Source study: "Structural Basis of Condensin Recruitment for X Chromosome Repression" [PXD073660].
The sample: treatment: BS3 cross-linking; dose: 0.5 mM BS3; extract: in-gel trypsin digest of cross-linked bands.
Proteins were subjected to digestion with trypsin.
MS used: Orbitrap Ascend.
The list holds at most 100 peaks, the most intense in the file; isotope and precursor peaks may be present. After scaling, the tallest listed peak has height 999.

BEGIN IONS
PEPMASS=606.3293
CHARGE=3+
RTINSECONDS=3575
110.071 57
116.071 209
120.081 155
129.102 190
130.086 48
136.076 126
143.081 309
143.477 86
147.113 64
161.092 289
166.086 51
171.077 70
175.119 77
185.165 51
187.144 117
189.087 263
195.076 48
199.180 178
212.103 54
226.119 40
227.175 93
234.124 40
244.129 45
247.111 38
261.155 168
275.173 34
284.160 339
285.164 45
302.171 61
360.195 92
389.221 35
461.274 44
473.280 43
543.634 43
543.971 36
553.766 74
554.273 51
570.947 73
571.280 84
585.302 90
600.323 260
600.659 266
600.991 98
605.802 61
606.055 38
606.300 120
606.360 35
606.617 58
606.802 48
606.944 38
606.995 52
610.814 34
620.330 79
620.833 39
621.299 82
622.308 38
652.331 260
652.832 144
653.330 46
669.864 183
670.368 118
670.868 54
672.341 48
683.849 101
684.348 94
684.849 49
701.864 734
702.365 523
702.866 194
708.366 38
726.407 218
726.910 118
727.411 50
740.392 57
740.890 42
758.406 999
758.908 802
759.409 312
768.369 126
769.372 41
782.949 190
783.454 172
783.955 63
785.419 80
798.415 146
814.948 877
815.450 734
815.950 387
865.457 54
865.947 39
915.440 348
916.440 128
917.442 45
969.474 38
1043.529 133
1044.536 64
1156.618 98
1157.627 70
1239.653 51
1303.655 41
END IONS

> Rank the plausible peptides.
#1 STIIVM[Oxidation]LKFFC[Carbamidomethyl]SINK, probability 99%

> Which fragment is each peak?
120.081 Imm-F, 129.102 y1-18, 130.086 y1-17, 147.113 y1, 161.092 a2, 171.077 b2-18, 189.087 b2, 199.180 II-28 internal, 227.175 II internal, 244.129 y2-17, 247.111 VM[Oxidation] internal, 261.155 y2, 284.160 b3-18, 285.164 b3-18+i, 302.171 b3, 360.195 IVM[Oxidation] internal, 389.221 M[Oxidation]LK internal, 461.274 y4, 473.280 IIVM[Oxidation] internal, 543.634 y13^3, 543.971 y13^3+i, 600.323 prec-18^3, 600.659 prec-18^3+i, 600.991 prec-18^3+2i, 620.330 y10-64^2, 620.833 y10-64^2+i, 621.299 y5, 622.308 y5+i, 652.331 y10^2, 652.832 y10^2+i, 653.330 y10^2+2i, 669.864 y11-64^2, 670.368 y11-64^2+i, 670.868 y11-64^2+2i, 701.864 y11^2, 702.365 y11^2+i, 702.866 y11^2+2i, 726.407 y12-64^2, 726.910 y12-64^2+i, 727.411 y12-64^2+2i, 758.406 y12^2, 758.908 y12^2+i, 759.409 y12^2+2i, 768.369 y6, 769.372 y6+i, 782.949 y13-64^2, 783.454 y13-64^2+i, 783.955 y13-64^2+2i, 814.948 y13^2, 815.450 y13^2+i, 815.950 y13^2+2i, 915.440 y7, 916.440 y7+i, 917.442 y7+2i, 1043.529 y8, 1044.536 y8+i, 1156.618 y9, 1157.627 y9+i, 1239.653 y10-64, 1303.655 y10